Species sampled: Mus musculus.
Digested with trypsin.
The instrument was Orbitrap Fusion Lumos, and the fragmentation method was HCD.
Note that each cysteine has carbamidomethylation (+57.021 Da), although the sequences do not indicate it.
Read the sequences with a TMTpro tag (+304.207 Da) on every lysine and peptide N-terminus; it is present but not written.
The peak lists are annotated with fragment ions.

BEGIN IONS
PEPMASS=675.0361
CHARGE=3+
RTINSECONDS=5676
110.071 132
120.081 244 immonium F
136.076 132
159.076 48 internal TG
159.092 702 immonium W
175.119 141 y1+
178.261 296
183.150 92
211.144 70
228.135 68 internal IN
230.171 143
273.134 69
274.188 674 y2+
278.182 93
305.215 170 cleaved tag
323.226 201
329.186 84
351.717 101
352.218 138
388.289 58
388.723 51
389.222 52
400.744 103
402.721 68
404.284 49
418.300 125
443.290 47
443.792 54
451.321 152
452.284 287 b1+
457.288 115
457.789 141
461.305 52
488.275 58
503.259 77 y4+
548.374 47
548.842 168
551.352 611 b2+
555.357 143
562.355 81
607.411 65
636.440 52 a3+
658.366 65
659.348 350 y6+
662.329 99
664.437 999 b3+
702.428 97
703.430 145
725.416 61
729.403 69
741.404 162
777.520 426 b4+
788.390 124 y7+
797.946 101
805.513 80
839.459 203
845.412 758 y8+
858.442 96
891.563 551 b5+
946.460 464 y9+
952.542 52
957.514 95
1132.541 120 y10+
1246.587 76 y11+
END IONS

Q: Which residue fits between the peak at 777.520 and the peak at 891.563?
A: The spacing of 114.043 matches asparagine (N), whose residue mass is 114.043.

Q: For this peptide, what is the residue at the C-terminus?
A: Arginine, symbol R.

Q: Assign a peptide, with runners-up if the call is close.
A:
- FVLINWTGEGVNDVR (confidence 99%)

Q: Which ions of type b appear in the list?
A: b1, b2, b3, b4 and b5.

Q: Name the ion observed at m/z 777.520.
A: Ion b4+ is the peak at m/z 777.520: the first 4 residues (FVLI), charge 1+.

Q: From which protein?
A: Drebrin-like protein (Dbnl, Q62418), residues 79 to 93.

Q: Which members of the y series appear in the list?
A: y1, y2, y4, y6, y7, y8, y9, y10 and y11.